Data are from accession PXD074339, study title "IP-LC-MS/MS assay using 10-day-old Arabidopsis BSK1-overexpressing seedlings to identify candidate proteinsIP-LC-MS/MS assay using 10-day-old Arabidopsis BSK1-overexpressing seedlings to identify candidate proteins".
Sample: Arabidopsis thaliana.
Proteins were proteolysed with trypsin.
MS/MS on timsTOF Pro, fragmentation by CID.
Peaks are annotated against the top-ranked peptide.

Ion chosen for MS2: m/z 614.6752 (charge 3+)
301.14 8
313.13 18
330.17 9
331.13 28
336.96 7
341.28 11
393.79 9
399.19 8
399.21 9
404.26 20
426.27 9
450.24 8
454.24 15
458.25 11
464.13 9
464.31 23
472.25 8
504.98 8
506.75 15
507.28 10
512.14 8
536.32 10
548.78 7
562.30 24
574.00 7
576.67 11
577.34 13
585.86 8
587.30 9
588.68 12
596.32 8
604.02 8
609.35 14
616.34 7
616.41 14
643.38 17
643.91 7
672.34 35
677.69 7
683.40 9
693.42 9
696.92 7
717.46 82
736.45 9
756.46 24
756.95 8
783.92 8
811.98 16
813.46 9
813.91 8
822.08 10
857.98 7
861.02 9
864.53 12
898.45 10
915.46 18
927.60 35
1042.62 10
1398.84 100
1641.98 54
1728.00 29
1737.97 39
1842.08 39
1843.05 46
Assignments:
y3 +KEK: 404.26
y5 +LV: 616.41
y6 +T: 717.46
y8 +PL: 927.60
y8 2+: 464.31
y9 +D: 1042.62
y10 2+ +K: 585.86
y11 2+ +D: 643.38
y12 +I: 1398.84
y13 2+ +L: 756.46
y15 +SE: 1728.00
y15 3+: 576.67
b3 +NSE: 331.13
b8: 915.46
b9 2+ +P: 506.75
y14-H2O 2+: 811.98
internal-SEL: 330.17
internal-IDKD: 472.25
Best candidate: NSELIDKDPLTLVKEK, 99%
Formula: C81H140N20O28; Error: -5.9 ppm; Share of listed intensity explained: 43%; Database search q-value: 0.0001